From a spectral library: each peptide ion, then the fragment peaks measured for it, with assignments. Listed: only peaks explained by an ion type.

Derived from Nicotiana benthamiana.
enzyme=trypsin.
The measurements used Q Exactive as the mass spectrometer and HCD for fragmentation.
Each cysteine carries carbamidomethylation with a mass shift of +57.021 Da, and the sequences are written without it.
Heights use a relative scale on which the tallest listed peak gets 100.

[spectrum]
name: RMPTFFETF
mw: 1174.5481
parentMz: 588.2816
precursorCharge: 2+
peak(166.086, 77) = y1
peak(213.085, 14) = internal ET-H2O
peak(231.096, 6) = internal ET
peak(249.123, 17) = y2-H2O
peak(267.132, 56) = y2
peak(277.118, 12) = internal FE
peak(288.147, 6) = b2
peak(378.165, 6) = y3-H2O
peak(486.248, 16) = b4
peak(579.277, 5) = precursor-H2O^2
peak(605.322, 17) = a5
peak(633.315, 72) = b5
peak(752.390, 36) = a6
peak(780.382, 62) = b6
peak(881.431, 51) = a7
peak(892.403, 5) = b7-NH3
peak(909.425, 100) = b7
peak(982.481, 16) = a8
peak(992.463, 11) = b8-H2O
peak(1010.473, 18) = b8
Assignment confidence: 99%